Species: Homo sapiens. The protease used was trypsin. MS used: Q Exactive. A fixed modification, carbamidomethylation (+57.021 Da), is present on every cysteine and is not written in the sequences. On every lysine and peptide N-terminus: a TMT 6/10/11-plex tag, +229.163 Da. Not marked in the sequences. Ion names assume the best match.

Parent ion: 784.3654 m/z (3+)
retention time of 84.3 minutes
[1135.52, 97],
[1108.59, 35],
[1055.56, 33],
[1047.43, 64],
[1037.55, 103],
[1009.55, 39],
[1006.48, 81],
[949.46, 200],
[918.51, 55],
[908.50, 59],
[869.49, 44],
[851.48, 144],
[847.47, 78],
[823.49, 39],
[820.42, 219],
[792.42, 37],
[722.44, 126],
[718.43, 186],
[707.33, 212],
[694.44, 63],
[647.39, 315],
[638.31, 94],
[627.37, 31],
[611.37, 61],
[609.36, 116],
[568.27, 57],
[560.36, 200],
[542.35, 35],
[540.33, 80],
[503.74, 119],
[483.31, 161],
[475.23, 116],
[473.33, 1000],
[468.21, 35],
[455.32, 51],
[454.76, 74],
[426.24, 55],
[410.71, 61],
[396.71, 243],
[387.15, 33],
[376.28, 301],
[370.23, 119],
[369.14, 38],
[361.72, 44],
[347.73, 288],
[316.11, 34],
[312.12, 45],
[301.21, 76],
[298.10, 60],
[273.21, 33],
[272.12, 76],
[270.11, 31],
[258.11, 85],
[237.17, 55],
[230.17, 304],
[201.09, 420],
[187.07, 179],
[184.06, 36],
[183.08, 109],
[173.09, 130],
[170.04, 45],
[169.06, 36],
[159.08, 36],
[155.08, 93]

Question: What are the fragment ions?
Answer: int AS = 159.08, int EG-H2O = 169.06, int EA-CO = 173.09, int EA-H2O = 183.08, int EG = 187.07, int EA = 201.09, whole tag = 230.17, y2++ = 237.17, int GEA = 258.11, int AEA = 272.12, a1 = 273.21, int EGE-H2O = 298.10, b1 = 301.21, int EGE = 316.11, b2-H3PO4 = 370.23, y1 = 376.28, int EGEA = 387.15, y2-H2O = 455.32, b2 = 468.21, y2 = 473.33, b3-H3PO4 = 483.31, b4-H3PO4 = 540.33, y3-H2O = 542.35, y3 = 560.36, b4 = 638.31, y4 = 647.39, b5-H3PO4 = 707.33, y5 = 718.43, b6-H3PO4 = 820.42, y6 = 847.47, y7 = 918.51, b7-H3PO4 = 949.46, b8-H3PO4 = 1006.48, b7 = 1047.43, b9-H3PO4 = 1135.52

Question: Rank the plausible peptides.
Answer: AS(+79.97)LGS(+79.97)LEGEAEAEASSPK (firm, 99%)

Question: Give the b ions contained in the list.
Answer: b1, b2, b4 and b7.

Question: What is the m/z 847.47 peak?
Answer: m/z: 847.47 | Ion: y6 | Description: the last 6 residues (EASSPK), charge 1+

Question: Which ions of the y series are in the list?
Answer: y1, y2, y3, y4, y5, y6 and y7.

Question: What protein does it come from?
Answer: Neuroblast differentiation-associated protein AHNAK (AHNAK, Q09666), residues 5748 to 5765.